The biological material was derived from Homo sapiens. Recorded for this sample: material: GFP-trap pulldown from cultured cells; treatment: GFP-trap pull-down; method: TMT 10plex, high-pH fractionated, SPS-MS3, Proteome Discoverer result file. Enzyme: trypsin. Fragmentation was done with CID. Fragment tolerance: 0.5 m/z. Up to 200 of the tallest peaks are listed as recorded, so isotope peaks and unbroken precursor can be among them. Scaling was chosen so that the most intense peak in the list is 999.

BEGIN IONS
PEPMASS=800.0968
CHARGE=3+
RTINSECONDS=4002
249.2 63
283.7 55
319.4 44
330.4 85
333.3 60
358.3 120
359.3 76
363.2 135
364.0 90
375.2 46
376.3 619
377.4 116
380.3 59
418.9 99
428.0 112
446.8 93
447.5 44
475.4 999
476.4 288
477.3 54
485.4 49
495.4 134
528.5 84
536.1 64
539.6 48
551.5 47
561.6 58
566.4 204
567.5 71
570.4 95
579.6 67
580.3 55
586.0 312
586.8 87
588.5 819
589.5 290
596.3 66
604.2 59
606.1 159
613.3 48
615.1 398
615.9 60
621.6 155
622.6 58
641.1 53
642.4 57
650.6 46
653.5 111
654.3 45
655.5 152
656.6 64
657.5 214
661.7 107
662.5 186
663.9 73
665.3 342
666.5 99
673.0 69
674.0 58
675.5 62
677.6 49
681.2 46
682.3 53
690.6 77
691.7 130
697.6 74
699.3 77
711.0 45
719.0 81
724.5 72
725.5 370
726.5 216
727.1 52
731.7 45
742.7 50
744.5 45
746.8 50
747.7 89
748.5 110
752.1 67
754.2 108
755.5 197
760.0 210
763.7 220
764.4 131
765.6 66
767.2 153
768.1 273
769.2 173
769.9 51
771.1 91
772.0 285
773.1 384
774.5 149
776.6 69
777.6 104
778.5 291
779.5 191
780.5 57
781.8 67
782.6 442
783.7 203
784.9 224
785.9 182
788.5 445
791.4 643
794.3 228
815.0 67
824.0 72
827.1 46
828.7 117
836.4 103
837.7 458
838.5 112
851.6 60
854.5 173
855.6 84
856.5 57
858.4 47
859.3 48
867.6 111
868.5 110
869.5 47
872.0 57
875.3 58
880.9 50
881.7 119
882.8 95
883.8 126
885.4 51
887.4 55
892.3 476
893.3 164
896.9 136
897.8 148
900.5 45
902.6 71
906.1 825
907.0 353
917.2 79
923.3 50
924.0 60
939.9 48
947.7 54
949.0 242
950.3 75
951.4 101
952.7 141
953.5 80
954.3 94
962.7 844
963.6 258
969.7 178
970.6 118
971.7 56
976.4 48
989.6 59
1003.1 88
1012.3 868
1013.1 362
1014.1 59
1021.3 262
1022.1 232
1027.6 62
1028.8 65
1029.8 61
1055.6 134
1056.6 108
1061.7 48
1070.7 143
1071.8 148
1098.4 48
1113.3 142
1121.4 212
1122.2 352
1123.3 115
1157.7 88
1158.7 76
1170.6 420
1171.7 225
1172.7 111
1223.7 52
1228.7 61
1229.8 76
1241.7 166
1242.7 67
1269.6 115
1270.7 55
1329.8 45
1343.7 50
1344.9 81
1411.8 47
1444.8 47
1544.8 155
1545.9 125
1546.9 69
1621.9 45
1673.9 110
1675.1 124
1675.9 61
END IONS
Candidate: [TMT6plex]-QHAVINYDASTDEHLVK[TMT6plex]
Posterior probability: 99%
Modified residues: a TMT 6/10/11-plex tag on the N-terminus and a TMT 6/10/11-plex tag on K17 | Chemical formula: C100[13C]8H170N26[15N]2O33 | Precursor mass error: -0.4 ppm | Explained intensity: 45% | Source protein: Centrosomal protein of 170 kDa (CEP170, Q5SW79) | Taxon: Homo sapiens | Observed mass: 2397.269 Da | Stretches of unproven order: none
Assignments: 358.3 (b1) | 376.3 (y1) | 377.4 (y1 13C) | 428.0 (y5++) | 446.8 (b6++) | 475.4 (y2) | 476.4 (y2 13C) | 495.4 (b2) | 528.5 (b7++) | 566.4 (b3) | 567.5 (b3 13C) | 570.4 (y3-H2O or y8-H2O++) | 586.0 (b8++) | 588.5 (y3) | 589.5 (y3 13C) | 615.1 (y9++) | 621.6 (b9++) | 665.3 (b4 or b10++) | 725.5 (y4) | 726.5 (y4 13C) | 754.2 (y11++) | 773.1 (b12++) | 778.5 (b5) | 794.3 (prec-H2O+++) | 837.7 (b13++) | 854.5 (y5) | 855.6 (y5 13C) | 867.6 (y13++) | 906.1 (b14++) | 917.2 (y14++) | 952.7 (y15++) | 962.7 (b15++) | 969.7 (y6) | 970.6 (y6 13C) | 1003.1 (b16-H2O++) | 1012.3 (b16++) | 1021.3 (y16++) | 1055.6 (b7) | 1056.6 (b7 13C) | 1070.7 (y7) | 1157.7 (y8) | 1158.7 (y8 13C) | 1170.6 (b8) | 1171.7 (b8 13C) | 1223.7 (b9-H2O) | 1228.7 (y9) | 1241.7 (b9) | 1242.7 (b9 13C) | 1343.7 (y10) | 1544.8 (b12) | 1545.9 (b12 13C) | 1673.9 (b13) | 1675.1 (b13 13C)